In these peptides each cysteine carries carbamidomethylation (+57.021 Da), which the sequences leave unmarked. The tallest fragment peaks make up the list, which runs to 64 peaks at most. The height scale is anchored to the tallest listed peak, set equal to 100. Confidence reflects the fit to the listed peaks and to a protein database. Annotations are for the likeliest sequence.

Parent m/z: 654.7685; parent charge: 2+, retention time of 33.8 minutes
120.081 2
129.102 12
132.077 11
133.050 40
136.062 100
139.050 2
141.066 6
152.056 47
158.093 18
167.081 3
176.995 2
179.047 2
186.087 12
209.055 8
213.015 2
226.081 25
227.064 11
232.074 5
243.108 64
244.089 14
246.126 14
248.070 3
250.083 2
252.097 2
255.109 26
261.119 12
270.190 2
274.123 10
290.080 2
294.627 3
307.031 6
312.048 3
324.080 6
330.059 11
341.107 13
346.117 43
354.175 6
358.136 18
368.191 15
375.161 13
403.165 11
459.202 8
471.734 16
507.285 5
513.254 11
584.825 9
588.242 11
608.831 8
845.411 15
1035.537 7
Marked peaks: y2 +QN (261.119), y3 +N (375.161), b2 +NA (186.087), b3 +C (346.117), b4 +I (459.202), b5 +E (588.242), y2-H2O (243.108), y2-NH3 (244.089), y3-NH3 (358.136), a2 (158.093), internal CIE (403.165)
First choice: NACIECSVNQN (99%)
Modifications: only the fixed ones
Molecular formula: C49H81N17O21S2
Backbone bonds with an ion: 6 of 10
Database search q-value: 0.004
Protein: Ataxin-10 (ATXN10, Q9UBB4)
Protein positions: 90-100
Protein's organism: Homo sapiens
Residues whose order the peaks leave open: N1-A2, C6-V8, Q10-N11

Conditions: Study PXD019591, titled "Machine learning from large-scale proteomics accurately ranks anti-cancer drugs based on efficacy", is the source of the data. Taxonomy: Homo sapiens. Proteomic and phosphoproteomic profiling of a panel of AML, esophageal and hepatocellular carcinoma cell lines, each grown in three independent cultures, to train a machine learning model that ranks anti-cancer drugs by efficacy. Runs are basal profiles without drug treatment. Sample conditions: material: cancer cell line. The digesting enzyme was trypsin. Source instrument: Q Exactive Plus.